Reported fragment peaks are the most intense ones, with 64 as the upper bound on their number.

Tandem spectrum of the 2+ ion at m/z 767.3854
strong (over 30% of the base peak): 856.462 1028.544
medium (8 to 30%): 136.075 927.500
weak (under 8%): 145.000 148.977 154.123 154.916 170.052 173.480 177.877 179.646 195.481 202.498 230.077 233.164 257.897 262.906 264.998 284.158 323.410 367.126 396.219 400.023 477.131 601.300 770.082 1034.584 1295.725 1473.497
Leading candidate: GGDYLTAPGQLGSAAR (high, 90%)
Molecular formula: C65H104N20O23; Monoisotopic mass: 1532.7583 Da; Error: -1.4 ppm; Intensity explained: 62%; Protein: Sulfatase-modifying factor enzyme-like domain-containing protein (THSYN_32460, A0A2K8UJI1); Precursor neutral mass: 1532.756 Da
Fragment annotation: 136.075 (imm. Y); 230.077 (b3); 856.462 (y9); 927.500 (y10); 1028.544 (y11)

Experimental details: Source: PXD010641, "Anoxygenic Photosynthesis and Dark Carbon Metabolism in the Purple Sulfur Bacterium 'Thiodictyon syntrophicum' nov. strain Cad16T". Species: Candidatus Thiodictyon syntrophicum str. Cad16. The sample: strain: Cad16T; genome: GCA_002813775.1; material: cells from in situ dialysis bag culture; medium: autotrophic Pfennig's medium II; setting: Lake Cadagno chemocline, in situ. Proteins were proteolysed with trypsin. Mass spectrometer: Q Exactive. Fragmentation method: HCD.